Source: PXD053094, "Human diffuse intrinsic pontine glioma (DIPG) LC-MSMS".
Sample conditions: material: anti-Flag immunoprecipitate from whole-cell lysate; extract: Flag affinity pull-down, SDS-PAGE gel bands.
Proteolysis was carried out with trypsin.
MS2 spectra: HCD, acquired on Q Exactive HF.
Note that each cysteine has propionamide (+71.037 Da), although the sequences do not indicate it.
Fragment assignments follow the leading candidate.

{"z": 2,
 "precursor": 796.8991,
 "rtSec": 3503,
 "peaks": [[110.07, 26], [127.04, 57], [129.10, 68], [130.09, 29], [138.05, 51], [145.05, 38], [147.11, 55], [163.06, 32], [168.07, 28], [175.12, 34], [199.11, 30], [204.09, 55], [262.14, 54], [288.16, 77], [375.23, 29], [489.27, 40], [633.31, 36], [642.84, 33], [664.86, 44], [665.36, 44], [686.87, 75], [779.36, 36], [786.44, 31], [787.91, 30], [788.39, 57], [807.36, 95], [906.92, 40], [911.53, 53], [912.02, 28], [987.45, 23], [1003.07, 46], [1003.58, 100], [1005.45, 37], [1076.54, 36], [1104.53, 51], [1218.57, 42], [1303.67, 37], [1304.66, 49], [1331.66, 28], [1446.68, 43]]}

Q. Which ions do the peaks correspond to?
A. 147.11 is y(1); 262.14 is y(2); 375.23 is y(3); 489.27 is y(4); 786.44 is y(7); 633.31 is b(5); 807.36 is b(6); 1005.45 is b(8); 1104.53 is b(9); 1218.57 is b(10); 1331.66 is b(11); 1446.68 is b(12); 129.10 is y(1)-H2O; 130.09 is y(1)-NH3; 987.45 is b(8)-H2O; 779.36 is a(6); 788.39 is p-NH3 2+

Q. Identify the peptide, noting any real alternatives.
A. RNQSFCPTVNLDK (99%)

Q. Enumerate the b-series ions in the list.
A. b5, b6, b8, b9, b10, b11 and b12.